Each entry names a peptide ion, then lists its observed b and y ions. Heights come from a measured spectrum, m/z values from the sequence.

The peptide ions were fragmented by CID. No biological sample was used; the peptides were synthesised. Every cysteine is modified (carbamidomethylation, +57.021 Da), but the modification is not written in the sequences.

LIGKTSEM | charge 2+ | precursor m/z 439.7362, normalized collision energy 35
{150.06, 30} y1
{227.18, 240} b2
{365.21, 10} b7(2+)
{383.19, 20} y7(2+)
{412.29, 20} b4
{652.30, 999} y6
{729.41, 70} b7
{765.38, 40} y7

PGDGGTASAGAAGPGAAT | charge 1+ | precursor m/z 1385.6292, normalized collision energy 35
{416.21, 35} y5
{473.24, 163} y6
{485.20, 23} b6
{544.27, 35} y7
{556.24, 58} b7
{615.31, 105} y8
{672.33, 81} y9
{714.31, 163} b9
{743.37, 35} y10
{771.33, 58} b10
{830.40, 209} y11
{842.36, 407} b11
{913.40, 895} b12
{970.42, 302} b13
{1059.51, 105} y14
{1067.48, 35} b14
{1116.53, 360} y15
{1124.50, 163} b15
{1195.53, 558} b16
{1231.55, 174} y16
{1266.57, 999} b17
{1288.58, 93} y17

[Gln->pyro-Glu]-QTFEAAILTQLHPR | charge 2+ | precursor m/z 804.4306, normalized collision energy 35
{272.17, 250} y2
{360.16, 60} b3
{409.23, 260} y3
{432.76, 10} y7(2+)
{489.20, 180} b4
{522.31, 170} y4
{524.82, 50} y9(2+)
{560.24, 569} b5
{624.86, 30} y11(2+)
{631.27, 769} b6
{650.37, 260} y5
{698.39, 90} y12(2+)
{744.36, 340} b7
{751.42, 629} y6
{857.44, 110} b8
{864.51, 999} y7
{958.49, 90} b9
{977.59, 470} y8
{1048.63, 280} y9
{1086.55, 10} b10
{1119.66, 90} y10
{1199.63, 160} b11
{1336.69, 370} b12
{1433.74, 20} b13

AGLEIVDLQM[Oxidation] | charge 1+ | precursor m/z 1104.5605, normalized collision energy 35
{371.19, 30} b4
{407.20, 10} y3
{484.28, 90} b5
{522.22, 150} y4
{583.34, 240} b6
{621.29, 170} y5
{698.37, 430} b7
{734.38, 90} y6
{811.46, 989} b8
{863.42, 50} y7
{939.51, 999} b9
{976.50, 30} y8

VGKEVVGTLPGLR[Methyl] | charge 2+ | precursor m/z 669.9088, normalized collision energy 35
{285.19, 60} b3
{302.22, 10} y2
{359.24, 20} y3
{385.72, 20} b8(2+)
{414.23, 220} b4
{442.27, 20} b9(2+)
{456.29, 480} y4
{513.30, 410} b5
{569.38, 170} y5
{575.85, 10} b12(2+)
{591.86, 150} y11(2+)
{612.37, 609} b6
{620.37, 90} y12(2+)
{727.45, 999} y7
{770.44, 90} b8
{826.51, 739} y8
{883.52, 290} b9
{925.58, 290} y9
{1037.60, 10} b11
{1054.63, 210} y10
{1150.68, 50} b12